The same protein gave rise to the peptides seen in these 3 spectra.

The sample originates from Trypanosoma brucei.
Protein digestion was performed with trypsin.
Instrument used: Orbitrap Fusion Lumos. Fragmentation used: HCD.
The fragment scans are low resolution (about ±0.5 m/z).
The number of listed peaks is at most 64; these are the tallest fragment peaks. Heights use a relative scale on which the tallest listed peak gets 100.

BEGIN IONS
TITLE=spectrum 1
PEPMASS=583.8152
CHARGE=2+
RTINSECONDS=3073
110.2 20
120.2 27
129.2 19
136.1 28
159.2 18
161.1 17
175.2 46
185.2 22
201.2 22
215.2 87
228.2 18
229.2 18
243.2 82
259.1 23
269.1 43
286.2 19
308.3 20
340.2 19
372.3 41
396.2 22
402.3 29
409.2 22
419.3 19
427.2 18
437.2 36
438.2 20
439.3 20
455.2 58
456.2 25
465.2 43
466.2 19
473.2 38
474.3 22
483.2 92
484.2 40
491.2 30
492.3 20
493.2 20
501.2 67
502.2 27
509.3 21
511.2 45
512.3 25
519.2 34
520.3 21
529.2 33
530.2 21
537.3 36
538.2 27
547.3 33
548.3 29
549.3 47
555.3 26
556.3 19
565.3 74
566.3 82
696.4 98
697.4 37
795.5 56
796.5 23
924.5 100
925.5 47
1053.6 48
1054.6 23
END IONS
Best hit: IEEVFFVQR
Posterior probability: 99%
Annotation:
* 120.2 = imm(F)
* 175.2 = y1
* 215.2 = a2
* 243.2 = b2
* 286.2 = y2-NH3
* 372.3 = b3
* 402.3 = y3
* 549.3 = y4
* 696.4 = y5
* 697.4 = y5 isotope
* 795.5 = y6
* 796.5 = y6 isotope
* 924.5 = y7
* 925.5 = y7 isotope
* 1053.6 = y8
* 1054.6 = y8 isotope

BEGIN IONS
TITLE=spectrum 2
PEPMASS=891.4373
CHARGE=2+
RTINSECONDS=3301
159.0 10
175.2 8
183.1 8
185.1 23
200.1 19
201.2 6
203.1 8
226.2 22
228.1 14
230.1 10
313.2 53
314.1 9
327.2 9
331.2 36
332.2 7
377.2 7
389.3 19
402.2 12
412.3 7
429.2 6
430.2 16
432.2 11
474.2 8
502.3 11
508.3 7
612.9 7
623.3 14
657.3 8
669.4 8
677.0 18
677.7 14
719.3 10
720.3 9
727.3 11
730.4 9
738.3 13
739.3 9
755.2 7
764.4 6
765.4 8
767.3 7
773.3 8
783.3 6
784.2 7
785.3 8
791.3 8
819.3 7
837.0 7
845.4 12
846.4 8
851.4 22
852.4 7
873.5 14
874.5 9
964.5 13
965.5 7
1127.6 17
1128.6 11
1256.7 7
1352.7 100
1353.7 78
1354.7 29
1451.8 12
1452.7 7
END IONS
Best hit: TTQVPQYILDDMTEK
Posterior probability: 99%
Annotation:
* 175.2 = a2
* 185.1 = b2-H2O
* 203.1 = b2
* 313.2 = b3-H2O
* 331.2 = b3
* 377.2 = y3
* 402.2 = a4
* 412.3 = b4-H2O
* 430.2 = b4
* 508.3 = y4
* 623.3 = y5
* 677.0 = y11²⁺
* 738.3 = y6
* 851.4 = y7
* 852.4 = y7 isotope
* 964.5 = y8
* 965.5 = y8 isotope
* 1127.6 = y9
* 1128.6 = y9 isotope
* 1256.7 = b11-H2O
* 1352.7 = y11
* 1353.7 = y11 isotope
* 1451.8 = y12
* 1452.7 = y12 isotope

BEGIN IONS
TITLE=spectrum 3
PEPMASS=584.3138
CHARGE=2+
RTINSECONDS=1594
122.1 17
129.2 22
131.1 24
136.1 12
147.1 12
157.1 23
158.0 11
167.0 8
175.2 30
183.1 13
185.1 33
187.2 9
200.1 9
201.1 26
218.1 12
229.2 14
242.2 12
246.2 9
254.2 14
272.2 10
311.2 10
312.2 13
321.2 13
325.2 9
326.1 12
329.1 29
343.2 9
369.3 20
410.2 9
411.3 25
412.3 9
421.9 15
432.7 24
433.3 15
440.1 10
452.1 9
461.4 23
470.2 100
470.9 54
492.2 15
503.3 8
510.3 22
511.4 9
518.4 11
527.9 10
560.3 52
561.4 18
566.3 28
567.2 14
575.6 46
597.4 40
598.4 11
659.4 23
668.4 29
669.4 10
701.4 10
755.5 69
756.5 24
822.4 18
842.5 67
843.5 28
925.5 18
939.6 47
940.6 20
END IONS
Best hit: LDPSSASVVHR
Posterior probability: 99%
Annotation:
* 175.2 = y1
* 201.1 = a2
* 229.2 = b2
* 312.2 = y2
* 411.3 = y3
* 412.3 = y3 isotope
* 421.9 = y8²⁺
* 470.2 = y9²⁺
* 510.3 = y4
* 511.4 = y4 isotope
* 527.9 = y10²⁺
* 575.6 = prec-H2O²⁺
* 597.4 = y5
* 598.4 = y5 isotope
* 668.4 = y6
* 669.4 = y6 isotope
* 755.5 = y7
* 756.5 = y7 isotope
* 842.5 = y8
* 843.5 = y8 isotope
* 939.6 = y9
* 940.6 = y9 isotope

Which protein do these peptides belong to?
RNA editing associated helicase 2 (REH2, Q581T1).